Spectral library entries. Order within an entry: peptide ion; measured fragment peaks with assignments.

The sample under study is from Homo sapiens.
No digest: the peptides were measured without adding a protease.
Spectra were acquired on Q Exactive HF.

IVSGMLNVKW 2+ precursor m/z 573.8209
  m/z = 83.103 | height = 2
  m/z = 83.705 | height = 17
  m/z = 83.712 | height = 5
  m/z = 84.045 | height = 3
  m/z = 84.082 | height = 11 | annotation = Imm-K-NH3
  m/z = 86.097 | height = 100 | annotation = Imm-L/I
  m/z = 87.898 | height = 1
  m/z = 88.077 | height = 2
  m/z = 89.060 | height = 3
  m/z = 93.167 | height = 3
  m/z = 97.065 | height = 2
  m/z = 99.429 | height = 2
  m/z = 104.054 | height = 6 | annotation = Imm-M
  m/z = 105.176 | height = 2
  m/z = 110.072 | height = 3
  m/z = 118.087 | height = 3
  m/z = 118.123 | height = 3
  m/z = 119.667 | height = 2
  m/z = 120.081 | height = 28
  m/z = 123.081 | height = 4
  m/z = 129.103 | height = 26
  m/z = 129.771 | height = 2
  m/z = 130.765 | height = 2
  m/z = 130.789 | height = 19
  m/z = 130.803 | height = 5
  m/z = 133.086 | height = 3
  m/z = 136.076 | height = 2
  m/z = 136.954 | height = 2
  m/z = 136.961 | height = 2
  m/z = 137.372 | height = 2
  m/z = 155.107 | height = 2
  m/z = 159.092 | height = 3 | annotation = Imm-W
  m/z = 169.087 | height = 2
  m/z = 185.165 | height = 68 | annotation = a2
  m/z = 186.049 | height = 2
  m/z = 188.071 | height = 5
  m/z = 205.098 | height = 5 | annotation = y1
  m/z = 209.551 | height = 2
  m/z = 213.160 | height = 21 | annotation = b2
  m/z = 228.136 | height = 2 | annotation = int. LN
  m/z = 228.171 | height = 3 | annotation = int. VK
  m/z = 233.165 | height = 3
  m/z = 260.546 | height = 6
  m/z = 265.155 | height = 6
  m/z = 276.102 | height = 6 | annotation = int. SGM
  m/z = 276.526 | height = 2
  m/z = 333.193 | height = 12 | annotation = y2
  m/z = 400.037 | height = 7
  m/z = 432.261 | height = 3 | annotation = y3
  m/z = 458.209 | height = 3
  m/z = 474.145 | height = 3
  m/z = 486.201 | height = 3
  m/z = 503.228 | height = 4
  m/z = 512.912 | height = 3
  m/z = 523.155 | height = 5
  m/z = 546.304 | height = 4 | annotation = y4
  m/z = 585.270 | height = 8
  m/z = 602.298 | height = 11
  m/z = 934.485 | height = 33 | annotation = y8
  m/z = 1033.548 | height = 5 | annotation = y9
Posterior probability: 99%

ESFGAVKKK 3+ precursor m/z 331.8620
  m/z = 70.066 | height = 3
  m/z = 72.082 | height = 14 | annotation = Imm-V
  m/z = 83.691 | height = 5
  m/z = 83.702 | height = 7
  m/z = 84.045 | height = 40 | annotation = Imm-E-H2O
  m/z = 84.082 | height = 25 | annotation = Imm-K-NH3
  m/z = 86.097 | height = 7
  m/z = 88.076 | height = 2
  m/z = 98.061 | height = 2
  m/z = 101.072 | height = 9
  m/z = 102.056 | height = 6 | annotation = a1
  m/z = 102.092 | height = 2
  m/z = 110.072 | height = 6
  m/z = 120.081 | height = 100 | annotation = Imm-F
  m/z = 126.055 | height = 18
  m/z = 129.066 | height = 5
  m/z = 129.103 | height = 39 | annotation = y1-H2O
  m/z = 130.087 | height = 8 | annotation = y1-NH3
  m/z = 130.765 | height = 3
  m/z = 130.771 | height = 2
  m/z = 130.778 | height = 7
  m/z = 130.786 | height = 3
  m/z = 143.119 | height = 3
  m/z = 147.077 | height = 2
  m/z = 147.113 | height = 8 | annotation = y1
  m/z = 154.050 | height = 5
  m/z = 155.082 | height = 3
  m/z = 171.077 | height = 18
  m/z = 175.120 | height = 2
  m/z = 177.103 | height = 3
  m/z = 183.077 | height = 2
  m/z = 189.103 | height = 2
  m/z = 199.072 | height = 6 | annotation = b2-H2O
  m/z = 201.208 | height = 3
  m/z = 205.098 | height = 4
  m/z = 207.113 | height = 20
  m/z = 209.425 | height = 3
  m/z = 213.161 | height = 2
  m/z = 228.171 | height = 4
  m/z = 235.109 | height = 3
  m/z = 257.198 | height = 8 | annotation = y2-H2O
  m/z = 266.619 | height = 1
  m/z = 268.622 | height = 2
  m/z = 275.209 | height = 7 | annotation = y2
  m/z = 276.135 | height = 2 | annotation = int. FGA
  m/z = 297.097 | height = 2
  m/z = 300.135 | height = 2
  m/z = 314.160 | height = 2
  m/z = 315.719 | height = 2 | annotation = y6++
  m/z = 347.208 | height = 2
  m/z = 385.294 | height = 3 | annotation = y3-H2O
  m/z = 403.161 | height = 2 | annotation = b4-H2O
  m/z = 403.304 | height = 7 | annotation = y3
  m/z = 484.325 | height = 3
  m/z = 484.361 | height = 2 | annotation = y4-H2O
  m/z = 493.315 | height = 2
  m/z = 502.335 | height = 5
  m/z = 502.373 | height = 10 | annotation = y4
  m/z = 523.107 | height = 3
  m/z = 573.410 | height = 3 | annotation = y5
  m/z = 630.375 | height = 3
  m/z = 630.432 | height = 22 | annotation = y6
  m/z = 685.115 | height = 2
  m/z = 786.142 | height = 2
Posterior probability: 99%